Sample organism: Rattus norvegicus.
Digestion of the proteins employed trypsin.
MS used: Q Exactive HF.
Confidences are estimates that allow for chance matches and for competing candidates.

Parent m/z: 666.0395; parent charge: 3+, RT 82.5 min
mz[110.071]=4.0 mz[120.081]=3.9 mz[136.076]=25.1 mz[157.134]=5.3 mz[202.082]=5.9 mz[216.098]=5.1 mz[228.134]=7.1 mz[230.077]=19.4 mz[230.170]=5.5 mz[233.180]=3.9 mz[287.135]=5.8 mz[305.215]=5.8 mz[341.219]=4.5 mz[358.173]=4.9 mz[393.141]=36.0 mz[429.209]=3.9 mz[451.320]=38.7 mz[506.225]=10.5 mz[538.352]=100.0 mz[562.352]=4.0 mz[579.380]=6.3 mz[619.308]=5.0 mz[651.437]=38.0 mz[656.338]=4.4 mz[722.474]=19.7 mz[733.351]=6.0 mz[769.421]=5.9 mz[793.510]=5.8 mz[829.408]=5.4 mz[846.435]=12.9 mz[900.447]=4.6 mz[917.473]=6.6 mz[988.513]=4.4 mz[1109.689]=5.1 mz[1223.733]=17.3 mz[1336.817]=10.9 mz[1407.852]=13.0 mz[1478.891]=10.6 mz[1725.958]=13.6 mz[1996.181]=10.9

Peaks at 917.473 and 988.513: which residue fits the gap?
Between the peaks lies a gap of 71.040, matching alanine (A), for which the residue mass is 71.037.

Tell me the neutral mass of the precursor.
Multiplying (m/z − 1.00728) by 3 gives a neutral mass of 1995.097 Da.

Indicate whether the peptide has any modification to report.
Yes, report a TMTpro tag on K16.

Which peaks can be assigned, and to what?
mz,ion
136.076,imm Y
202.082,a2
216.098,TN internal
228.134,LN internal
230.077,b2
287.135,ATN internal
305.215,tag ion
341.219,LLN internal
358.173,AATN internal
393.141,b3
451.320,y1
506.225,b4
538.352,y2
619.308,b5
651.437,y3
722.474,y4
733.351,b6
793.510,y5
829.408,b7-NH3
846.435,b7
900.447,b8-NH3
917.473,b8
988.513,b9

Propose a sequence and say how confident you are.
- NDYLLNLAATNAAISK[+304.2071], 0.99

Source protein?
SLIT-ROBO Rho GTPase activating protein 3 (Srgap3, A0A8I6GHT9), residues 241 to 256.

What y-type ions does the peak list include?
y1, y2, y3, y4 and y5.

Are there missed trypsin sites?
Count: 0.

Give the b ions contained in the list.
b2, b3, b4, b5, b6, b7, b8 and b9.